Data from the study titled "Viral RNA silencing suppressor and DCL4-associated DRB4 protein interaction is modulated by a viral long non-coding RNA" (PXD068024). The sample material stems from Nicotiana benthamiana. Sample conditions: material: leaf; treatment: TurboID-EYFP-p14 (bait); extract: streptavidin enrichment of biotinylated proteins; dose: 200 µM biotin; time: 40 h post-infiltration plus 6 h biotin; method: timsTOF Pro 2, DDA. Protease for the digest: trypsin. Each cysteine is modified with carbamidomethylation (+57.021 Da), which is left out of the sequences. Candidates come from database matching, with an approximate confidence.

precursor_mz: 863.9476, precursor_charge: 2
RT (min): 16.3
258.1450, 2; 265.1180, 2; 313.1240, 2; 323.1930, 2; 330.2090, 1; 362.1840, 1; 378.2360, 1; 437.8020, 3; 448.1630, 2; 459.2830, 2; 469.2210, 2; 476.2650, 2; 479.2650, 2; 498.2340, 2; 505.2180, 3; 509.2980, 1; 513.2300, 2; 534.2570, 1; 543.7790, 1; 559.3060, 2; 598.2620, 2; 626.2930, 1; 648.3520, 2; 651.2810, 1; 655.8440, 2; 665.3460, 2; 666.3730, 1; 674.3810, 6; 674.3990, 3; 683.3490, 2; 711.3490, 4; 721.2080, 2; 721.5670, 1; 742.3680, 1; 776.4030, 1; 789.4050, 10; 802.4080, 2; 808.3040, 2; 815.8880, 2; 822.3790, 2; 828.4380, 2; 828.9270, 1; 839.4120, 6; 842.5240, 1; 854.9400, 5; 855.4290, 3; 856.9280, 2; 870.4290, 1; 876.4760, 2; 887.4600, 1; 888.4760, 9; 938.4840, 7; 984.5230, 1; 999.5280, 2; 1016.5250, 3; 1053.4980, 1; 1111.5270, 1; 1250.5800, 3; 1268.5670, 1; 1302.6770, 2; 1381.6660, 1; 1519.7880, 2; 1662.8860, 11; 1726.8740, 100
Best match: AHLM[Oxidation]EIQVN[Deamidated]GGTIAQK
Assignment confidence: fairly high
Could also be: AH[Oxidation]LMEIQVN[Deamidated]GGTIAQK, very low
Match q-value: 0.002; Order not fixed by the main ion series: A1-M4, G10-I13, A14-K16
Peak annotations for the leading candidate:
258.1450, 2 <y2-NH3>; 265.1180, 2 <none>; 313.1240, 2 <none>; 323.1930, 2 <none>; 330.2090, 1 <none>; 362.1840, 1 <none>; 378.2360, 1 <none>; 437.8020, 3 <none>; 448.1630, 2 <none>; 459.2830, 2 <none>; 469.2210, 2 <b4>; 476.2650, 2 <none>; 479.2650, 2 <none>; 498.2340, 2 <none>; 505.2180, 3 <none>; 509.2980, 1 <none>; 513.2300, 2 <none>; 534.2570, 1 <none>; 543.7790, 1 <none>; 559.3060, 2 <none>; 598.2620, 2 <b5>; 626.2930, 1 <b12-NH3++>; 648.3520, 2 <none>; 651.2810, 1 <none>; 655.8440, 2 <none>; 665.3460, 2 <none>; 666.3730, 1 <none>; 674.3810, 6 <y7>; 674.3990, 3 <none>; 683.3490, 2 <a6>; 711.3490, 4 <b6>; 721.2080, 2 <none>; 721.5670, 1 <none>; 742.3680, 1 <none>; 776.4030, 1 <none>; 789.4050, 10 <y8>; 802.4080, 2 <none>; 808.3040, 2 <none>; 815.8880, 2 <none>; 822.3790, 2 <b7-NH3>; 828.4380, 2 <none>; 828.9270, 1 <none>; 839.4120, 6 <b7>; 842.5240, 1 <none>; 854.9400, 5 <precursor-H2O++>; 855.4290, 3 <precursor-NH3++>; 856.9280, 2 <none>; 870.4290, 1 <none>; 876.4760, 2 <none>; 887.4600, 1 <none>; 888.4760, 9 <y9>; 938.4840, 7 <b8>; 984.5230, 1 <none>; 999.5280, 2 <none>; 1016.5250, 3 <y10>; 1053.4980, 1 <b9>; 1111.5270, 1 <none>; 1250.5800, 3 <b12-H2O>; 1268.5670, 1 <none>; 1302.6770, 2 <none>; 1381.6660, 1 <b13>; 1519.7880, 2 <none>; 1662.8860, 11 <none>; 1726.8740, 100 <precursor>